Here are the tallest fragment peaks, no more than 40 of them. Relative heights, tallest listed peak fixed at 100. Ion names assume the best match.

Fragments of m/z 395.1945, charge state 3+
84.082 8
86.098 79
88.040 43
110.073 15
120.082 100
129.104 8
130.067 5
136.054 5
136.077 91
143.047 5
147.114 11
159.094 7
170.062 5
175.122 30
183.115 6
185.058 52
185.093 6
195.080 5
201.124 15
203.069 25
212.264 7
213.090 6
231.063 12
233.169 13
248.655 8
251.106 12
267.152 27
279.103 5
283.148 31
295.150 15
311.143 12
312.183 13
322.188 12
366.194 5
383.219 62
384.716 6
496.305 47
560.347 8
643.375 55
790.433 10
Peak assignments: 86.10: imm L/I; 88.04: a1; 110.07: imm H; 120.08: imm F; 136.08: imm Y; 175.12: y1; 203.07: a2; 231.06: b2; 248.66: y4^2; 251.11: internal DY-28; 279.10: internal DY; 283.15: internal YF-28; 295.15: y2-17; 311.14: internal YF; 312.18: y2; 322.19: y5^2; 366.19: y3-17; 383.22: y3; 496.31: y4; 643.38: y5; 790.43: y6
Suggested sequence: DDYFFIAHR (0.99)
Precursor error: +13.4 ppm
Bonds covered: 7 of 8
Source protein: Oxygen-dependent coproporphyrinogen-III oxidase, mitochondrial (CPOX, P36551)
Measured neutral mass: 1182.562 Da
Termini: one end was not made by the enzyme
Order taken from the database: none

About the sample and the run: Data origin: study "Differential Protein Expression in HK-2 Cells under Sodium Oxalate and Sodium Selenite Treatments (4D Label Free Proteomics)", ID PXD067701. The sample is from Homo sapiens. Recorded for this sample: strain: HK-2; material: cells. The proteins underwent trypsin digestion. Recorded with HCD fragmentation (instrument: Q Exactive).